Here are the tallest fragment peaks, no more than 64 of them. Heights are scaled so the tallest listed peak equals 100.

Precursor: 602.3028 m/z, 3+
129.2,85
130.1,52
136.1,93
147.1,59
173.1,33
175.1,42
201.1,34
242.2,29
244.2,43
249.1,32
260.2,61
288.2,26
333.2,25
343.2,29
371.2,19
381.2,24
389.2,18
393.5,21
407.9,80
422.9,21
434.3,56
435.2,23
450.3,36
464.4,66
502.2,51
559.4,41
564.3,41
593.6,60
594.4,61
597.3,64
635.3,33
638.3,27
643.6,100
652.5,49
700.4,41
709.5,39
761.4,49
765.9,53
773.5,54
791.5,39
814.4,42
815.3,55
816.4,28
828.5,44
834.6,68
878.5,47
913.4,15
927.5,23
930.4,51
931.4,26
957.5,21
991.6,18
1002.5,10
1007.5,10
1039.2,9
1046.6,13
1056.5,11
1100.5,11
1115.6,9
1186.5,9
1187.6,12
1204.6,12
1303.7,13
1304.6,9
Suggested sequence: HFRDEELSCSVLELK - very strong
Molecular formula: C78H125N21O26S; Theoretical neutral mass: 1803.8825 Da; Share of listed intensity explained: 39%; Stretches of unproven order: F2-E5
Annotation:
y1: 147.1
y2: 260.2
y3: 389.2
y4: 502.2
y7: 791.5
y8: 878.5
y9: 991.6
y14++: 834.6
b5++: 343.2
b6: 814.4
b6++: 407.9
b7: 927.5
b7++: 464.4
b9++: 559.4
b10: 1204.6
b11: 1303.7
b11++: 652.5
b13++: 773.5
y1-H2O: 129.2
y2-H2O: 242.2
y3-H2O: 371.2
b9-NH3: 1100.5
b10-H2O: 1186.5
b11 iso1: 1304.6

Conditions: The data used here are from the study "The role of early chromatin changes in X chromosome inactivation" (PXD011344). The analysed material came from Mus musculus. Protein cleavage by trypsin. Tandem mass spectra were obtained on Orbitrap Fusion by means of HCD fragmentation. Low-resolution MS/MS; allow 0.5 m/z on fragment masses.